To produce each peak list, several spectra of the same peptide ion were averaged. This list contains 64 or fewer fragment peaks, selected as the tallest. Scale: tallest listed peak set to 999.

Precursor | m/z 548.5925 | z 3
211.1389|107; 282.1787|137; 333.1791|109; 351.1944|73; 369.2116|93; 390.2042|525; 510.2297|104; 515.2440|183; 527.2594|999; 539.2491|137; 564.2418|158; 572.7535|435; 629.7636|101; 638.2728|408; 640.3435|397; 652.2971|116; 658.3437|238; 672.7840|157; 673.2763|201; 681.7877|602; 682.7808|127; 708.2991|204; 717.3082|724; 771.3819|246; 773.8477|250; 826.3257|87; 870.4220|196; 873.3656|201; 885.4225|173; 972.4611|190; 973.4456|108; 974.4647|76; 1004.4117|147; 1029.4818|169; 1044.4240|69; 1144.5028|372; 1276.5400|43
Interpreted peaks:
333.1791 y3
390.2042 y4
527.2594 y5
640.3435 y6
771.3819 y7
885.4225 y8
972.4611 y9
1029.4818 y10
515.2440 y10(2+)
1144.5028 y11
572.7535 y11(2+)
638.2728 y12(2+)
681.7877 y13(2+)
717.3082 y14(2+)
773.8477 y15(2+)
211.1389 b2
282.1787 b3
369.2116 b4
873.3656 b9
1004.4117 b10
510.2297 y5-NH3
564.2418 y11-NH3(2+)
629.7636 y12-NH3(2+)
672.7840 y13-H2O(2+)
673.2763 y13-NH3(2+)
708.2991 y14-H2O(2+)
351.1944 b4-H2O
Leading candidate: PLASMN[Deamidated]GSNMLHGGTR (prob. 99%)
Modified residues: deamidation on N6
Monoisotopic mass: 1642.7556 Da
Share of listed intensity explained: 86%
Bond coverage: 13 of 15

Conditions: Organism of origin: Zea mays. Fragmentation used: CID.